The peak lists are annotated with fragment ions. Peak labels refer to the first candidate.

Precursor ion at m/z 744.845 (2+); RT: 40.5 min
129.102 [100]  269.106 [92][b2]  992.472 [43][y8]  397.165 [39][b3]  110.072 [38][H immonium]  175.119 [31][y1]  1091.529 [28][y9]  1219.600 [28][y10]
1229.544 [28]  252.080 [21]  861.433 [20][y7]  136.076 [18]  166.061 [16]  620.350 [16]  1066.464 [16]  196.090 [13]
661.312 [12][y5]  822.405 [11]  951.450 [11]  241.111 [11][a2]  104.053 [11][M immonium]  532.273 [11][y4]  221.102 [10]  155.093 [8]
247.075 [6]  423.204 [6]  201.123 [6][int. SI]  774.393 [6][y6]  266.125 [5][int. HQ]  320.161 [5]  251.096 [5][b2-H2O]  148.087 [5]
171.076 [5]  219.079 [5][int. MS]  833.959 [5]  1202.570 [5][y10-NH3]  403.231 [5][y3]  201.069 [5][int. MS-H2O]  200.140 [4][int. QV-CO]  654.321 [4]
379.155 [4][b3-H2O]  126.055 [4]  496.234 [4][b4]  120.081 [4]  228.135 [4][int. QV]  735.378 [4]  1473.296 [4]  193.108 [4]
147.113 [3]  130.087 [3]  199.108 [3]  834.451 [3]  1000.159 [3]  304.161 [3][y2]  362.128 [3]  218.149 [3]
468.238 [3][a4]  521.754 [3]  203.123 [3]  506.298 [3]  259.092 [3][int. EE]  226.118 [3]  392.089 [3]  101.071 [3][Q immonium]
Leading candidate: MHQVMSIEEVER at M+1 [fairly high, 90%]
Monoisotopic mass: 1486.6908 Da; Share of listed intensity explained: 55%; Bonds covered: 10 of 11; Protein: Charged multivesicular body protein 6 (CHMP6, Q96FZ7); Position in protein: 114-125; Taxon: Homo sapiens; Precursor neutral mass: 1487.675 Da (M+1 peak); Residues the ladder does not order: M1-H2

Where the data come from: Biological source: Homo sapiens. Recorded for this sample: strain: HUVEC (primary human umbilical vein endothelial cells); material: endothelial cells; treatment: interleukin 1-beta; extract: cytoplasmic fraction; method: Q Exactive, data-dependent acquisition, label-free. Protease used: trypsin. Peptide fragmentation: HCD.